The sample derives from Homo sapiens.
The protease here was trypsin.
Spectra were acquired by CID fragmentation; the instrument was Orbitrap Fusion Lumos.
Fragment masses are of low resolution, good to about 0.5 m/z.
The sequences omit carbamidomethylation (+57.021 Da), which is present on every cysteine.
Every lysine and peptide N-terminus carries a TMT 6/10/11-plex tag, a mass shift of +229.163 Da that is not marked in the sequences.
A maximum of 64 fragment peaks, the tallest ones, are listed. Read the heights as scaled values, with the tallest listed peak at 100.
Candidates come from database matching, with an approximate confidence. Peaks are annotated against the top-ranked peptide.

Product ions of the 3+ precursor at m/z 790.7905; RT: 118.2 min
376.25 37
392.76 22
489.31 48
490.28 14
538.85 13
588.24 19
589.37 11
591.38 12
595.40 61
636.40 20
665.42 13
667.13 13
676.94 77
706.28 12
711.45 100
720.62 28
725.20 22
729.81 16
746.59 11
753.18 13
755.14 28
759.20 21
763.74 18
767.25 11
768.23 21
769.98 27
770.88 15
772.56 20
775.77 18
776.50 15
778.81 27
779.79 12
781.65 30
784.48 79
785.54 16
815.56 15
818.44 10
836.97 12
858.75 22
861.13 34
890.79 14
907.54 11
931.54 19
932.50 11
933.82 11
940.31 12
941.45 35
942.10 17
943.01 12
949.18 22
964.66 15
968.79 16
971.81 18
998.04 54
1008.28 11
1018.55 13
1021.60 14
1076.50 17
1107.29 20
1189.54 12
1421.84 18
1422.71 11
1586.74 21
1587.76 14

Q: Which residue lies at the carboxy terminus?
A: That is lysine (K).

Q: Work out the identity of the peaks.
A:
ion	m/z
y1	376.25
y2	489.31
y3	588.24
y5	784.48
y5²⁺	392.76
y6	931.54
y7	1018.55
y8²⁺	591.38
b4	636.40
b8	1076.50
b8²⁺	538.85
b9	1189.54
b9²⁺	595.40
b10²⁺	676.94
b11²⁺	720.62
b12	1586.74
b15²⁺	941.45
b16²⁺	998.04
b11-H2O²⁺	711.45
y2 iso1	490.28
y5 iso1	785.54
y6 iso1	932.50
b12 iso1	1587.76

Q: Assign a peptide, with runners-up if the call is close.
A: SYGVPDDLLYSFPVVIK
Probability correct: 99%
Other contenders: none

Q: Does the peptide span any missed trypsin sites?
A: Count: 0.

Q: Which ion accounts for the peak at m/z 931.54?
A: Identity of m/z 931.54: y6 - the last 6 residues (FPVVIK), charge 1+.

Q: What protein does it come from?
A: Malate dehydrogenase, cytoplasmic (MDH1, P40925), residues 277 to 293.

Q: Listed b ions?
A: b4, b8, b9, b10, b11, b12, b15 and b16.